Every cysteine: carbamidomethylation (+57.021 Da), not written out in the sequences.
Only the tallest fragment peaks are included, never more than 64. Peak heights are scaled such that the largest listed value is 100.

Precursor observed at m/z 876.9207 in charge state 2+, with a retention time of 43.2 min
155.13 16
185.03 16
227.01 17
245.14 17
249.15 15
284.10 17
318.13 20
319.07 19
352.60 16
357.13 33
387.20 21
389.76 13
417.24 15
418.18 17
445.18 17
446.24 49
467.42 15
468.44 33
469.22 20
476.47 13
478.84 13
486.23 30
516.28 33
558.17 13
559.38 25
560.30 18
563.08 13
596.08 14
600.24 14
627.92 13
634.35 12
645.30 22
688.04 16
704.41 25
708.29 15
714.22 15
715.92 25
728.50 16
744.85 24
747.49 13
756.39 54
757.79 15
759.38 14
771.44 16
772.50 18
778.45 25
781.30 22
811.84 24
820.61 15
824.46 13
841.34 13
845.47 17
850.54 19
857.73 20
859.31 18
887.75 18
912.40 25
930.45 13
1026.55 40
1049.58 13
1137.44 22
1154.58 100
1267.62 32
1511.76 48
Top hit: LQDEIQNMK[Label:13C(6)15N(2)]EEMAR[Label:13C(6)15N(4)] (0.99)
Bond coverage: 12 of 13
Protein match: Vimentin (VIM, P08670)
Species: Homo sapiens
Neutral mass: 1751.827 Da
Peak assignments:
185.03 y(1)+
357.13 b(3)+
387.20 y(3)+
486.23 b(4)+
516.28 y(4)+
634.35 y(10)++
645.30 y(5)+
756.39 y(12)++
781.30 y(6)+
820.61 y(13)++
824.46 b(7)-NH3+
841.34 b(7)+
912.40 y(7)+
1026.55 y(8)+
1154.58 y(9)+
1267.62 y(10)+
1511.76 y(12)+

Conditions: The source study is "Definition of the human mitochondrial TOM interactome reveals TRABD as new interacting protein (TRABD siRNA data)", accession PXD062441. Sample organism: Homo sapiens. Recorded for this sample: strain: HEK293 Flp-In T-REx; material: whole cell lysate; medium: SILAC DMEM high glucose with 10% dialyzed FBS; time: 72 h after siRNA transfection; silac mix: TRABD siRNA versus non-targeting siRNA. The protease here was trypsin. Peptides were fragmented with HCD and the spectra were recorded on Orbitrap Ascend. Fragment tolerance: 0.5 m/z.